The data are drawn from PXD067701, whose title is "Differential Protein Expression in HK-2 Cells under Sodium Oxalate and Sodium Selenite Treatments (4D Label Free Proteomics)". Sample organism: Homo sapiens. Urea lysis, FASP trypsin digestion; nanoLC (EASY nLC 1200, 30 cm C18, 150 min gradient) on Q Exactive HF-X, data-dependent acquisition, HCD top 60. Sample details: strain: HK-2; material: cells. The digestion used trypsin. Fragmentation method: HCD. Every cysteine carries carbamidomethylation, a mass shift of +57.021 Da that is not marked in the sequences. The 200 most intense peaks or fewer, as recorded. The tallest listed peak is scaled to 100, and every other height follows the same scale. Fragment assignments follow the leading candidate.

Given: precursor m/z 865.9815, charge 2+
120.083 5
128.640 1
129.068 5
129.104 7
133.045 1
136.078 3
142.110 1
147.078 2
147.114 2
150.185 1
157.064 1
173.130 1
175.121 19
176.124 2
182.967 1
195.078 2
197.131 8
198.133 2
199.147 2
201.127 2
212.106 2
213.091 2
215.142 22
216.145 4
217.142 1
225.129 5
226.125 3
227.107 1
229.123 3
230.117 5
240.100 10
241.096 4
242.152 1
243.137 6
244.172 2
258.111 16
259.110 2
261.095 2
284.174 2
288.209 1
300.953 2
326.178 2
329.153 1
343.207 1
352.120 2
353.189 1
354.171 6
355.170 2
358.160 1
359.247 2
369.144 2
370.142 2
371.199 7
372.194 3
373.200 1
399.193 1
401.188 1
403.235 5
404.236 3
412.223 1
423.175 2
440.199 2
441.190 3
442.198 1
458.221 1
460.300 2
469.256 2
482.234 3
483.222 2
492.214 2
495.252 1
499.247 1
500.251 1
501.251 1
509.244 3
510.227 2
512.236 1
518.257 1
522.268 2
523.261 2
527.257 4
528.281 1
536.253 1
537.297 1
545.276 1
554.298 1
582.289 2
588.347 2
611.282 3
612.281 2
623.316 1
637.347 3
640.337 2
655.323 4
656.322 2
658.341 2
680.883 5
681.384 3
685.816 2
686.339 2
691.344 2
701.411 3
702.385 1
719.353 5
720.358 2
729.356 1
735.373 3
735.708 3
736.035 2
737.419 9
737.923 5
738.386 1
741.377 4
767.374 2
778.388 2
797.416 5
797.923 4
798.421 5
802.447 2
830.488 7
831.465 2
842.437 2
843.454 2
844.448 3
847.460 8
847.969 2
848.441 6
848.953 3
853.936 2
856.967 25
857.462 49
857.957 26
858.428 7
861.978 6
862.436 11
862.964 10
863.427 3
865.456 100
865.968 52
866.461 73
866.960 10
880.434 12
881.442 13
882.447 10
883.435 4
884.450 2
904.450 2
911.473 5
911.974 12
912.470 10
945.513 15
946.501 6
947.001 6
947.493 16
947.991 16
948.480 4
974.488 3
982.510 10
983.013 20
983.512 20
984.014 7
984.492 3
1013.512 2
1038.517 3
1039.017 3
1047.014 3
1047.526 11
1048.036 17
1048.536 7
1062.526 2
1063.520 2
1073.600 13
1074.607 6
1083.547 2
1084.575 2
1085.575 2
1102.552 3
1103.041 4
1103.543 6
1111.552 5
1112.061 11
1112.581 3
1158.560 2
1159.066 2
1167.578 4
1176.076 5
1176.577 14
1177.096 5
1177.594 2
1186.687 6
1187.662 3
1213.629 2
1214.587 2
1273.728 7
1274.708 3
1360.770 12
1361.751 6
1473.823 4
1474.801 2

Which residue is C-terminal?
Arginine (R)

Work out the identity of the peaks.
175.12 y1, 176.12 y1 M+1, 230.12 a2, 240.10 b2-H2O, 258.11 b2, 288.21 y2, 343.21 a3, 353.19 b3-H2O, 354.17 b3-NH3, 359.25 y3, 371.20 b3, 441.19 b4-NH3, 442.20 b4-NH3 M+1, 458.22 b4, 460.30 y4, 527.26 b5-H2O, 537.30 y9++, 588.35 y5, 640.34 b6-H2O, 658.34 b6, 680.88 y12++, 681.38 y12++ M+1, 737.42 y13++, 737.92 y13++ M+1, 830.49 y7, 856.97 prec-H2O++, 857.46 prec-NH3++, 857.96 prec-NH3++ M+1, 884.45 b8-NH3, 945.51 y8, 1073.60 y9, 1074.61 y9 M+1, 1186.69 y10, 1273.73 y11, 1360.77 y12, 1473.82 y13

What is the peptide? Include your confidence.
{"QEISSLKDELQTALR": "firm, 99%"}